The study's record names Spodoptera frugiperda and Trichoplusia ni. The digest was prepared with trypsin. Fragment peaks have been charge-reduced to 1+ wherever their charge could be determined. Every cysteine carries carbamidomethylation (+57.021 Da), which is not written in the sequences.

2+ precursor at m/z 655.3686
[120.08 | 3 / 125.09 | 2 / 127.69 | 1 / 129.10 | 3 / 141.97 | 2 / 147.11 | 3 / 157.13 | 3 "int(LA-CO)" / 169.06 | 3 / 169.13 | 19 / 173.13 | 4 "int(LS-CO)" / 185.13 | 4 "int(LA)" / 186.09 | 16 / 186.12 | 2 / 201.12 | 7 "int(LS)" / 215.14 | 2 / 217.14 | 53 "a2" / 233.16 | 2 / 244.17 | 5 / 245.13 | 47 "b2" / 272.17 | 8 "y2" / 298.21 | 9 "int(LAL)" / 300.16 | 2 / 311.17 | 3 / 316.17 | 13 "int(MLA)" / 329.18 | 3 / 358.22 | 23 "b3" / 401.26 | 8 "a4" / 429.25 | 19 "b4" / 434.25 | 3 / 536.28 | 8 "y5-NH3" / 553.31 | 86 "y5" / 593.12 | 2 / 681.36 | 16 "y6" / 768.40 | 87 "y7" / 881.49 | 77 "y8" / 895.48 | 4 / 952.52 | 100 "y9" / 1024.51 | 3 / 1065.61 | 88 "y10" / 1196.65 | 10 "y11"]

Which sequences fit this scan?
1. IMLALSQPPSPR	0.99

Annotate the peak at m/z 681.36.
The identity of the m/z 681.36 peak is y6: the last 6 residues (QPPSPR), charge 1+.

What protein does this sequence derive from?
choline-phosphate cytidylyltransferase (LOC113507902, A0A7E5X0E6, Trichoplusia ni), residues 313 to 324.

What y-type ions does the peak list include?
y2, y5, y6, y7, y8, y9, y10 and y11.

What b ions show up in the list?
b2, b3 and b4.